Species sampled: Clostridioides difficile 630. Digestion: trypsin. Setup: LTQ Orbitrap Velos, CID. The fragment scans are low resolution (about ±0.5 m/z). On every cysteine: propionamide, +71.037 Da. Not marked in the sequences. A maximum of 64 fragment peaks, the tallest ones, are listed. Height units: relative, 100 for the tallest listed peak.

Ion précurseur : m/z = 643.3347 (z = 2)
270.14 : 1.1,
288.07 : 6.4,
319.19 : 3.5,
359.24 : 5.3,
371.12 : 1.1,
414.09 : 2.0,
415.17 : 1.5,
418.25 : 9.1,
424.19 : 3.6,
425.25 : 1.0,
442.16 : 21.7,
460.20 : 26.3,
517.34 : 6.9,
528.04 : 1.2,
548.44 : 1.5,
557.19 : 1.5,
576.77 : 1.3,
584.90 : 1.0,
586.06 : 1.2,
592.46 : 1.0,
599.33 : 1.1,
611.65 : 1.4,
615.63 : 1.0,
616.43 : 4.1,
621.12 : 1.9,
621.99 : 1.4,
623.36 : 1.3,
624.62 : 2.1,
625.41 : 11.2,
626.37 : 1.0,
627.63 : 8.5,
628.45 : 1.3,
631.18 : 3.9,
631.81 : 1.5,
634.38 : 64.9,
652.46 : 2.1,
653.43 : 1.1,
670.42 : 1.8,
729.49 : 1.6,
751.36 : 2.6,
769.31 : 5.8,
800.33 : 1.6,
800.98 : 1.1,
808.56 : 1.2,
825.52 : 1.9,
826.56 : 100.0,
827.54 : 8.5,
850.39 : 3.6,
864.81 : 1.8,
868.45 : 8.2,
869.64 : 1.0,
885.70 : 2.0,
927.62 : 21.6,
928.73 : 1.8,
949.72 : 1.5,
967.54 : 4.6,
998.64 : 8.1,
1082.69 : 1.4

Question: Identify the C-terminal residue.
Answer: Lysine (K)

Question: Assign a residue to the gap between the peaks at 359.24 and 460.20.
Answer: The spacing of 100.96 matches threonine (T), whose residue mass is 101.05.

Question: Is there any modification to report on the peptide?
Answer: No modification to report.

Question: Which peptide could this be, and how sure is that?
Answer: DGDATPIVVVDGK (confidence 99%)

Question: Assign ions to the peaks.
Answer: 288.07 [b3], 319.19 [y3], 359.24 [b4], 418.25 [y4], 442.16 [b5-H2O], 460.20 [b5], 517.34 [y5], 616.43 [y6], 634.38 [p-H2O++], 652.46 [b7-H2O], 653.43 [b7-H2O 13C], 751.36 [b8-H2O], 769.31 [b8], 826.56 [y8], 827.54 [y8 13C], 850.39 [b9-H2O], 868.45 [b9], 869.64 [b9 13C], 927.62 [y9], 928.73 [y9 13C], 967.54 [b10], 998.64 [y10]

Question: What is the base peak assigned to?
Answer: m/z 826.56 corresponds to y8, i.e. the last 8 residues (PIVVVDGK), charge 1+.

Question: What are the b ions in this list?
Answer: b3, b4, b5, b8, b9 and b10.

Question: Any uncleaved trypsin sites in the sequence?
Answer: No, none.

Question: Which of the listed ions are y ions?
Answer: y3, y4, y5, y6, y8, y9 and y10.